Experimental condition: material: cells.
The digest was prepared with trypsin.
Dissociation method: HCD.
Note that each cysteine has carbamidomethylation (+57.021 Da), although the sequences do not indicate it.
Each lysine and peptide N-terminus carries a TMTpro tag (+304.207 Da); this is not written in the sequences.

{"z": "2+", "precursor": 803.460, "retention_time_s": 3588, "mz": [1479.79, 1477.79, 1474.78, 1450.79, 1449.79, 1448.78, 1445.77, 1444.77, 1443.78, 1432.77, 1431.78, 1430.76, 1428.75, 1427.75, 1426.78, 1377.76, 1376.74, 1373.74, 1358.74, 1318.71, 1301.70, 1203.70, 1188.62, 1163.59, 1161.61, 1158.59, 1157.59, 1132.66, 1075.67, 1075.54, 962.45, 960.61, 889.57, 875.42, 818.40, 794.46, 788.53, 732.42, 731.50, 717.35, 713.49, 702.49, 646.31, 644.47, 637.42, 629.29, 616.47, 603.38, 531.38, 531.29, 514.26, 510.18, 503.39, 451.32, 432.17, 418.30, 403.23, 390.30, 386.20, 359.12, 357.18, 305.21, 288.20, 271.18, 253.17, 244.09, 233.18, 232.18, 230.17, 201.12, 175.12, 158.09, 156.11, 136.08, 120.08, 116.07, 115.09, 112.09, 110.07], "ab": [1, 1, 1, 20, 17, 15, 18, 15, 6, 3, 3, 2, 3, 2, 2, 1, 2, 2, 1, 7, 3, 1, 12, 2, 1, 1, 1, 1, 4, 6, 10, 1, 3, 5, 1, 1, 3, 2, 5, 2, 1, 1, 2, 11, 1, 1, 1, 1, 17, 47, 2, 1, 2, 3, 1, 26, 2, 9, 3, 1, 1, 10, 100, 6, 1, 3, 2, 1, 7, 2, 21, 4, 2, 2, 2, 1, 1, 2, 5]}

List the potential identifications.
LLLSGTADGADLR, very high, 99%

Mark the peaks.
mz,ion
112.09,immonium R-17
158.09,y1-17
175.12,y1
201.12,LS internal
244.09,ADG internal
271.18,y2-17
288.20,y2
305.21,intact tag
357.18,GADL internal
359.12,DGAD internal
386.20,y3-17
390.30,a1
403.23,y3
418.30,b1
503.39,a2
514.26,y5-17
531.29,y5
531.38,b2
616.47,a3
629.29,y6-17
644.47,b3
646.31,y6
713.49,b4-18
717.35,y7
731.50,b4
788.53,b5
794.46,prec-18^2
818.40,y8
875.42,y9
889.57,b6
960.61,b7
962.45,y10
1075.54,y11
1132.66,b9
1188.62,y12
1203.70,b10
1318.71,b11

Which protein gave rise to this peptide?
Ankyrin repeat domain-containing protein 17 (ANKRD17, O75179), residues 153 to 165.

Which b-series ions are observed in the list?
b1, b2, b3, b4, b5, b6, b7, b9, b10 and b11.